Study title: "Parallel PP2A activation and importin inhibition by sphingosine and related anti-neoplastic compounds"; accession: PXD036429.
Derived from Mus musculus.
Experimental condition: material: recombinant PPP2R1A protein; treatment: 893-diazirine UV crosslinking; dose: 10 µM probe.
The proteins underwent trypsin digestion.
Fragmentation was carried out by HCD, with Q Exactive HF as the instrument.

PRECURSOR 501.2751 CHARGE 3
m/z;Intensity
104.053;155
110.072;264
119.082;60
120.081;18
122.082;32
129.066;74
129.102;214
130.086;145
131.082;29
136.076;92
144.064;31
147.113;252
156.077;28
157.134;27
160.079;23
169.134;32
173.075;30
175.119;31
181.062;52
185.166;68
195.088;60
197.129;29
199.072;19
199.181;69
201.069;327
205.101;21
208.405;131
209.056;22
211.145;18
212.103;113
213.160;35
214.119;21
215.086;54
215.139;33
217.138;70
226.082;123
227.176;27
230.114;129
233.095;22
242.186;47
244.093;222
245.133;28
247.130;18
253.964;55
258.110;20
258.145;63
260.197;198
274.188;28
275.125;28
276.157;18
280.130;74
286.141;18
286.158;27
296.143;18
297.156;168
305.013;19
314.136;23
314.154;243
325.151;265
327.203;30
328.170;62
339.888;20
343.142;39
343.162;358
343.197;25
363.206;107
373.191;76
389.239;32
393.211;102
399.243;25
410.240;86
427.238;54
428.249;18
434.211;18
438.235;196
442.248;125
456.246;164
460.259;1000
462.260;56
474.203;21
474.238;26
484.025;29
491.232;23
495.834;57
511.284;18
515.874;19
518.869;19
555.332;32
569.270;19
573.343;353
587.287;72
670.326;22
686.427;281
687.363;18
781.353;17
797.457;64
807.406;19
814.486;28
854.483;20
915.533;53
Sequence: ENVIMTQILPCIK
Estimated confidence: 0.99
Formula: C66H116N16O19S2
Share of listed intensity explained: 70%
Bond coverage: 11 of 12
Protein match: Serine/threonine-protein phosphatase 2A 65 kDa regulatory subunit A alpha isoform (Ppp2r1a, Q76MZ3)
Position in protein: 319-331
Species: Mus musculus
Precursor neutral mass: 1500.803 Da
Order taken from the database: E1-N2
Peaks accounted for: 104.05 M immonium, 129.10 y1-H2O, 130.09 y1-NH3, 147.11 y1, 173.08 int PC-CO, 185.17 int VI-CO, 199.18 int IL-CO, 201.07 int PC, 205.10 int MT-CO, 211.15 int LP, 212.10 int TQ-H2O, 213.16 int VI, 214.12 int NV, 215.09 int MT-H2O, 217.14 int IM-CO, 226.08 b2-H2O, 227.18 int IL, 230.11 int TQ, 233.10 int MT, 242.19 y2-H2O, 244.09 b2, 245.13 int IM, 260.20 y2, 314.15 int LPC, 325.15 b3-H2O, 327.20 int NVI, 343.16 b3, 343.20 int TQI, 363.21 y3, 427.24 int ILPC, 428.25 a4, 438.24 b4-H2O, 442.25 y4-H2O, 456.25 b4, 460.26 y4, 474.24 int IMTQ, 569.27 b5-H2O, 573.34 y5, 587.29 b5, 670.33 b6-H2O, 686.43 y6, 797.46 y7-NH3, 814.49 y7, 915.53 y8